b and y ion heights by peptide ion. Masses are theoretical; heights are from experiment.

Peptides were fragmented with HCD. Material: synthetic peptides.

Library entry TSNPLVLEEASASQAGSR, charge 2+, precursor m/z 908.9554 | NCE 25
m/z:175.119 | i:3 | annotation:y(1)
m/z:189.087 | i:2 | annotation:b(2)
m/z:262.151 | i:3 | annotation:y(2)
m/z:303.130 | i:5 | annotation:b(3)
m/z:319.172 | i:10 | annotation:y(3)
m/z:390.210 | i:10 | annotation:y(4)
m/z:400.183 | i:6 | annotation:b(4)
m/z:513.267 | i:18 | annotation:b(5)
m/z:518.268 | i:8 | annotation:y(5)
m/z:605.300 | i:27 | annotation:y(6)
m/z:612.335 | i:36 | annotation:b(6)
m/z:676.337 | i:20 | annotation:y(7)
m/z:725.419 | i:14 | annotation:b(7)
m/z:757.894 | i:53 | annotation:y(15)++
m/z:763.369 | i:35 | annotation:y(8)
m/z:814.916 | i:6 | annotation:y(16)++
m/z:834.406 | i:31 | annotation:y(9)
m/z:854.462 | i:7 | annotation:b(8)
m/z:963.449 | i:37 | annotation:y(10)
m/z:983.504 | i:8 | annotation:b(9)
m/z:1054.542 | i:8 | annotation:b(10)
m/z:1092.492 | i:57 | annotation:y(11)
m/z:1141.573 | i:4 | annotation:b(11)
m/z:1205.576 | i:100 | annotation:y(12)
m/z:1212.611 | i:3 | annotation:b(12)
m/z:1299.643 | i:1 | annotation:b(13)
m/z:1304.644 | i:25 | annotation:y(13)
m/z:1417.728 | i:4 | annotation:y(14)
m/z:1427.701 | i:1 | annotation:b(14)
m/z:1498.738 | i:2 | annotation:b(15)
m/z:1514.781 | i:13 | annotation:y(15)
m/z:1628.824 | i:1 | annotation:y(16)

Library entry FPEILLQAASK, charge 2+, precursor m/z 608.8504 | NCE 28
m/z:147.113 | i:5 | annotation:y(1)
m/z:234.145 | i:10 | annotation:y(2)
m/z:245.128 | i:16 | annotation:b(2)
m/z:305.182 | i:5 | annotation:y(3)
m/z:365.727 | i:1 | annotation:y(7)++
m/z:374.171 | i:21 | annotation:b(3)
m/z:376.219 | i:9 | annotation:y(4)
m/z:486.790 | i:1 | annotation:y(9)++
m/z:487.255 | i:13 | annotation:b(4)
m/z:504.278 | i:13 | annotation:y(5)
m/z:535.316 | i:100 | annotation:y(10)++
m/z:600.339 | i:9 | annotation:b(5)
m/z:617.362 | i:29 | annotation:y(6)
m/z:713.423 | i:2 | annotation:b(6)
m/z:730.446 | i:39 | annotation:y(7)
m/z:841.482 | i:2 | annotation:b(7)
m/z:843.530 | i:29 | annotation:y(8)
m/z:912.519 | i:2 | annotation:b(8)
m/z:972.572 | i:36 | annotation:y(9)
m/z:983.556 | i:2 | annotation:b(9)
m/z:1069.625 | i:9 | annotation:y(10)

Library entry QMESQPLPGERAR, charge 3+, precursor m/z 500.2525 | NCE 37
m/z:175.119 | i:23 | annotation:y(1)
m/z:201.632 | i:4 | annotation:y(3)++
m/z:246.156 | i:7 | annotation:y(2)
m/z:260.106 | i:3 | annotation:b(2)
m/z:266.154 | i:2 | annotation:y(4)++
m/z:294.664 | i:2 | annotation:y(5)++
m/z:343.191 | i:86 | annotation:y(6)++
m/z:389.149 | i:3 | annotation:b(3)
m/z:399.733 | i:12 | annotation:y(7)++
m/z:402.257 | i:7 | annotation:y(3)
m/z:448.259 | i:100 | annotation:y(8)++
m/z:512.288 | i:5 | annotation:y(9)++
m/z:531.300 | i:2 | annotation:y(4)
m/z:555.804 | i:41 | annotation:y(10)++
m/z:588.321 | i:6 | annotation:y(5)
m/z:620.326 | i:42 | annotation:y(11)++
m/z:685.374 | i:63 | annotation:y(6)
m/z:685.846 | i:13 | annotation:y(12)++
m/z:798.458 | i:6 | annotation:y(7)
m/z:895.511 | i:15 | annotation:y(8)

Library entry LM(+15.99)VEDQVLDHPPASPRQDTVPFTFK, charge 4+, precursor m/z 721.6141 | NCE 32
m/z:147.113 | i:33 | annotation:y(1)
m/z:261.127 | i:95 | annotation:b(2)
m/z:294.181 | i:31 | annotation:y(2)
m/z:360.195 | i:14 | annotation:b(3)
m/z:395.229 | i:13 | annotation:y(3)
m/z:489.238 | i:6 | annotation:b(4)
m/z:542.297 | i:4 | annotation:y(4)
m/z:563.298 | i:25 | annotation:y(15)+++
m/z:598.784 | i:4 | annotation:b(10)++
m/z:608.985 | i:10 | annotation:y(16)+++
m/z:639.350 | i:23 | annotation:y(5)
m/z:647.327 | i:5 | annotation:y(17)+++
m/z:668.356 | i:9 | annotation:y(11)++
m/z:685.022 | i:6 | annotation:y(18)+++
m/z:718.044 | i:6 | annotation:y(19)+++
m/z:760.731 | i:11 | annotation:y(20)+++
m/z:795.917 | i:25 | annotation:y(14)++
m/z:799.073 | i:20 | annotation:y(21)+++
m/z:839.466 | i:8 | annotation:y(7)
m/z:842.087 | i:39 | annotation:y(22)+++
m/z:844.444 | i:98 | annotation:y(15)++
m/z:875.110 | i:100 | annotation:y(23)+++
m/z:912.973 | i:22 | annotation:y(16)++
m/z:924.122 | i:14 | annotation:y(24)+++
m/z:944.476 | i:8 | annotation:b(8)
m/z:954.493 | i:5 | annotation:y(8)
m/z:970.487 | i:10 | annotation:y(17)++
m/z:1027.029 | i:9 | annotation:y(18)++
m/z:1076.563 | i:8 | annotation:y(19)++
m/z:1082.552 | i:7 | annotation:y(9)

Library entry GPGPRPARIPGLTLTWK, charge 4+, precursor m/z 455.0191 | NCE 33
m/z:147.113 | i:32 | annotation:y(1)
m/z:155.081 | i:16 | annotation:b(2)
m/z:212.103 | i:2 | annotation:b(3)
m/z:233.132 | i:2 | annotation:b(5)++
m/z:274.166 | i:2 | annotation:y(4)++
m/z:309.156 | i:1 | annotation:b(4)
m/z:333.192 | i:24 | annotation:y(2)
m/z:333.866 | i:1 | annotation:b(10)+++
m/z:381.231 | i:1 | annotation:y(6)++
m/z:395.228 | i:5 | annotation:b(8)++
m/z:434.240 | i:27 | annotation:y(3)
m/z:451.770 | i:3 | annotation:b(9)++
m/z:458.269 | i:3 | annotation:y(8)++
m/z:465.257 | i:1 | annotation:b(5)
m/z:500.296 | i:18 | annotation:b(10)++
m/z:514.811 | i:13 | annotation:y(9)++
m/z:528.807 | i:51 | annotation:b(11)++
m/z:535.991 | i:13 | annotation:y(14)+++
m/z:547.324 | i:14 | annotation:y(4)
m/z:554.998 | i:100 | annotation:y(15)+++
m/z:585.349 | i:25 | annotation:b(12)++
m/z:587.349 | i:9 | annotation:y(16)+++
m/z:592.861 | i:1 | annotation:y(10)++
m/z:628.380 | i:5 | annotation:y(11)++
m/z:635.873 | i:12 | annotation:b(13)++
m/z:648.372 | i:12 | annotation:y(5)
m/z:676.906 | i:7 | annotation:y(12)++
m/z:692.415 | i:8 | annotation:b(14)++
m/z:742.938 | i:2 | annotation:b(15)++
m/z:915.530 | i:2 | annotation:y(8)

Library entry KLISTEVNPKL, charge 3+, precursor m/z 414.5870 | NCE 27
m/z:132.102 | i:8 | annotation:y(1)
m/z:179.128 | i:4 | annotation:y(3)++
m/z:236.150 | i:4 | annotation:y(4)++
m/z:242.186 | i:5 | annotation:b(2)
m/z:260.197 | i:30 | annotation:y(2)
m/z:285.684 | i:6 | annotation:y(5)++
m/z:336.700 | i:2 | annotation:b(6)++
m/z:355.270 | i:25 | annotation:b(3)
m/z:357.250 | i:100 | annotation:y(3)
m/z:400.729 | i:1 | annotation:y(7)++
m/z:442.302 | i:13 | annotation:b(4)
m/z:471.293 | i:69 | annotation:y(4)
m/z:543.350 | i:24 | annotation:b(5)
m/z:570.361 | i:41 | annotation:y(5)
m/z:672.393 | i:69 | annotation:b(6)
m/z:699.404 | i:13 | annotation:y(6)
m/z:771.461 | i:10 | annotation:b(7)
m/z:800.451 | i:2 | annotation:y(7)
m/z:885.504 | i:2 | annotation:b(8)
m/z:887.483 | i:1 | annotation:y(8)

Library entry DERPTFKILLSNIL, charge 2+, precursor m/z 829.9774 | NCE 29
m/z:132.102 | i:2 | annotation:y(1)
m/z:245.077 | i:3 | annotation:b(2)
m/z:245.186 | i:16 | annotation:y(2)
m/z:359.229 | i:3 | annotation:y(3)
m/z:401.178 | i:33 | annotation:b(3)
m/z:437.725 | i:3 | annotation:b(7)++
m/z:446.261 | i:8 | annotation:y(4)
m/z:494.267 | i:15 | annotation:b(8)++
m/z:550.809 | i:21 | annotation:b(9)++
m/z:559.345 | i:5 | annotation:y(5)
m/z:599.278 | i:9 | annotation:b(5)
m/z:607.351 | i:20 | annotation:b(10)++
m/z:650.867 | i:28 | annotation:b(11)++
m/z:672.429 | i:7 | annotation:y(6)
m/z:707.888 | i:85 | annotation:b(12)++
m/z:746.347 | i:28 | annotation:b(6)
m/z:764.430 | i:100 | annotation:b(13)++
m/z:772.464 | i:56 | annotation:y(13)++
m/z:785.513 | i:2 | annotation:y(7)
m/z:874.442 | i:23 | annotation:b(7)
m/z:913.608 | i:2 | annotation:y(8)
m/z:987.526 | i:36 | annotation:b(8)
m/z:1100.610 | i:29 | annotation:b(9)
m/z:1213.694 | i:29 | annotation:b(10)
m/z:1258.777 | i:4 | annotation:y(11)
m/z:1300.726 | i:7 | annotation:b(11)
m/z:1414.769 | i:4 | annotation:b(12)

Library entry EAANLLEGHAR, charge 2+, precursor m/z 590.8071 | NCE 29
m/z:175.119 | i:14 | annotation:y(1)
m/z:201.087 | i:17 | annotation:b(2)
m/z:246.156 | i:8 | annotation:y(2)
m/z:272.124 | i:10 | annotation:b(3)
m/z:341.685 | i:4 | annotation:y(6)++
m/z:383.215 | i:6 | annotation:y(3)
m/z:386.167 | i:10 | annotation:b(4)
m/z:398.227 | i:5 | annotation:y(7)++
m/z:440.236 | i:47 | annotation:y(4)
m/z:455.249 | i:11 | annotation:y(8)++
m/z:490.767 | i:17 | annotation:y(9)++
m/z:499.251 | i:11 | annotation:b(5)
m/z:526.286 | i:5 | annotation:y(10)++
m/z:569.279 | i:73 | annotation:y(5)
m/z:682.363 | i:100 | annotation:y(6)
m/z:795.447 | i:36 | annotation:y(7)
m/z:909.490 | i:32 | annotation:y(8)
m/z:935.458 | i:4 | annotation:b(9)
m/z:980.527 | i:23 | annotation:y(9)

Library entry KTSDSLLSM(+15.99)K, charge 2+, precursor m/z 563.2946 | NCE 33
m/z:147.113 | i:35 | annotation:y(1)
m/z:230.150 | i:39 | annotation:b(2)
m/z:294.148 | i:39 | annotation:y(2)
m/z:317.182 | i:44 | annotation:b(3)
m/z:373.208 | i:2 | annotation:b(7)++
m/z:381.180 | i:83 | annotation:y(3)
m/z:416.724 | i:2 | annotation:b(8)++
m/z:432.209 | i:25 | annotation:b(4)
m/z:490.242 | i:1 | annotation:b(9)++
m/z:494.264 | i:35 | annotation:y(4)
m/z:519.241 | i:7 | annotation:b(5)
m/z:607.348 | i:13 | annotation:y(5)
m/z:632.325 | i:29 | annotation:b(6)
m/z:694.380 | i:32 | annotation:y(6)
m/z:745.409 | i:41 | annotation:b(7)
m/z:809.407 | i:16 | annotation:y(7)
m/z:832.441 | i:100 | annotation:b(8)
m/z:896.439 | i:79 | annotation:y(8)
m/z:979.477 | i:21 | annotation:b(9)
m/z:997.487 | i:87 | annotation:y(9)

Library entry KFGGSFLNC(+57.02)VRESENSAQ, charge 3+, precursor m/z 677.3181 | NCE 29
m/z:147.076 | i:100 | annotation:y(1)
m/z:218.114 | i:14 | annotation:y(2)
m/z:276.171 | i:2 | annotation:b(2)
m/z:305.146 | i:1 | annotation:y(3)
m/z:477.246 | i:1 | annotation:b(5)
m/z:624.314 | i:6 | annotation:b(6)
m/z:633.824 | i:2 | annotation:b(11)++
m/z:698.346 | i:3 | annotation:b(12)++
m/z:737.398 | i:3 | annotation:b(7)
m/z:741.862 | i:3 | annotation:b(13)++
m/z:806.383 | i:13 | annotation:b(14)++
m/z:851.441 | i:3 | annotation:b(8)
m/z:863.404 | i:19 | annotation:b(15)++
m/z:906.920 | i:21 | annotation:b(16)++
m/z:920.407 | i:5 | annotation:y(8)
m/z:942.439 | i:29 | annotation:b(17)++
m/z:1019.475 | i:3 | annotation:y(9)